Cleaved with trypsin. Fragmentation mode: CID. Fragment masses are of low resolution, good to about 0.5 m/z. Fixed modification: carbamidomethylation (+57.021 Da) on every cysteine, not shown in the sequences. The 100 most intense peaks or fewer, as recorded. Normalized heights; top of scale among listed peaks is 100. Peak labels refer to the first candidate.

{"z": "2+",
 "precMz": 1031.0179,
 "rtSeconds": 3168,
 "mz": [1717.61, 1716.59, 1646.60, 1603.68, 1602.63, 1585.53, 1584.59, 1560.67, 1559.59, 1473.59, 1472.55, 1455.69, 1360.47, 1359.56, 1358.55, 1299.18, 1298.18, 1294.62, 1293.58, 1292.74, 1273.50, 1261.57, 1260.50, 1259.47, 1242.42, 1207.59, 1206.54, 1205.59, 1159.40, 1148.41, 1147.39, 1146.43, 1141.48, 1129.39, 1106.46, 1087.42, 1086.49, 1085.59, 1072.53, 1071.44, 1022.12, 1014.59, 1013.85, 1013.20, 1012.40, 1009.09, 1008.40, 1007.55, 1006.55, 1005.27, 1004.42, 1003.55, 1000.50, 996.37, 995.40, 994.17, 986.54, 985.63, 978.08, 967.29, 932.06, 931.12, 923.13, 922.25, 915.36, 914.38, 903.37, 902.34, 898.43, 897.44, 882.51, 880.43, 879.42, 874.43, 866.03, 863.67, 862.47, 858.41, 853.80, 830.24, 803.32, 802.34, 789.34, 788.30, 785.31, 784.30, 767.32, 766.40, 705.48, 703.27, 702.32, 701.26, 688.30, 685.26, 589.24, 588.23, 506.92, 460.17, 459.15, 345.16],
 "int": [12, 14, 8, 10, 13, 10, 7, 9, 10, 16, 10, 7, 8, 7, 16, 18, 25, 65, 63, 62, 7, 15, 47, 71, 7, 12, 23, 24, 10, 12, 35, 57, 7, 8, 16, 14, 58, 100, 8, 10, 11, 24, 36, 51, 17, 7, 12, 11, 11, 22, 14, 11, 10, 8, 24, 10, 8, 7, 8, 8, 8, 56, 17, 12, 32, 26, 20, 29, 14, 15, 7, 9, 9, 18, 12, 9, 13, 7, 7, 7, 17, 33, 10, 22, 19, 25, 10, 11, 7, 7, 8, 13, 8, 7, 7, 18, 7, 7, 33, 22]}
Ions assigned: 345.16 is y3, 459.15 is y4, 588.23 is y5, 701.26 is y6, 788.30 is y7, 902.34 is y8, 1146.43 is y10, 1259.47 is y11, 1358.55 is y12, 1472.55 is y13, 1559.59 is y14, 1646.60 is y15, 874.43 is y16++, 931.12 is y17++, 589.24 is b6, 703.27 is b7, 802.34 is b8, 915.36 is b9, 1159.40 is b11, 1273.50 is b12, 1360.47 is b13, 1473.59 is b14, 1602.63 is b15, 1716.59 is b16, 1129.39 is y10-NH3, 1242.42 is y11-NH3, 685.26 is b7-H2O, 784.30 is b8-H2O, 897.44 is b9-H2O, 1012.40 is b10-H2O, 1141.48 is b11-H2O, 1584.59 is b15-H2O, 1022.12 is p-H2O++, 460.17 is y4 isotope, 789.34 is y7 isotope, 803.32 is b8 isotope, 903.37 is y8 isotope, 1147.39 is y10 isotope, 1260.50 is y11 isotope, 1359.56 is y12 isotope, 1560.67 is y14 isotope, 1603.68 is b15 isotope, 1717.61 is b16 isotope
Best match: TVLTSSNVLDENSLENPTK
Match confidence: almost certain, 99%
Modifications: none | Monoisotopic mass: 2060.0273 Da | Bond coverage: 14 of 18 | Observed mass: 2060.021 Da | Order not shown by the fragments: T1-V2, D10-E11, P17-K19